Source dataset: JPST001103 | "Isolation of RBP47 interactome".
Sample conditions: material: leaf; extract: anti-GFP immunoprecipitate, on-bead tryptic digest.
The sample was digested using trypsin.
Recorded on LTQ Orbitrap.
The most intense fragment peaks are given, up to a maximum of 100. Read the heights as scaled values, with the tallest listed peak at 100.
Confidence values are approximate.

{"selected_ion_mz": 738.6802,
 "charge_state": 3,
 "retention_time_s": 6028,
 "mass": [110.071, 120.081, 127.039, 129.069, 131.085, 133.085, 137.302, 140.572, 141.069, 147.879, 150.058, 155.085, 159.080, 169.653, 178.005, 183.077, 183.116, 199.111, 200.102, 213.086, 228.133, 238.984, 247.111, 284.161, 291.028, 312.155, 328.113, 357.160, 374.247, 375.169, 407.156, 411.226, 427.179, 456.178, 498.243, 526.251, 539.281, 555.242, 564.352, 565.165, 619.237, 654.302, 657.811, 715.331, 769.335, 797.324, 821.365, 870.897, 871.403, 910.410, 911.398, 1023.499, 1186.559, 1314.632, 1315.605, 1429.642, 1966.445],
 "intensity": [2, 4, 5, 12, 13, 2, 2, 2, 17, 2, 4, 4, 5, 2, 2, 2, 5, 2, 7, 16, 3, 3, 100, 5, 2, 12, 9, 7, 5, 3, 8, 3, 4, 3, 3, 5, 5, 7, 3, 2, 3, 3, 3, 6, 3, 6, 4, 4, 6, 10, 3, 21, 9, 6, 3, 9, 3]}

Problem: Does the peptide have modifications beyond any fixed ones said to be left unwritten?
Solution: No, nothing to report.

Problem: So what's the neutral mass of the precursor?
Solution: Subtract 1.00728 from the m/z and multiply the result by 3: 2213.019 Da.

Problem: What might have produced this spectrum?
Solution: AQEEMAHLLYGADPDVVQPM [99%]

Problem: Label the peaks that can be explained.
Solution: 110.071 (Imm-H), 150.058 (y1), 183.077 (b2-17), 200.102 (b2), 213.086 (int DP), 228.133 (int VQ), 247.111 (y2), 312.155 (int PDV), 328.113 (int DPD), 357.160 (y3-18), 375.169 (y3), 407.156 (int YGAD), 411.226 (int PDVV), 427.179 (int DPDV), 539.281 (int PDVVQ), 657.811 (b12(2+)), 715.331 (b13(2+)), 769.335 (a7), 797.324 (b7), 821.365 (b15(2+)), 870.897 (b16(2+)), 871.403 (b16(2+) isotope), 910.410 (b8), 1023.499 (b9), 1186.559 (b10), 1429.642 (b13)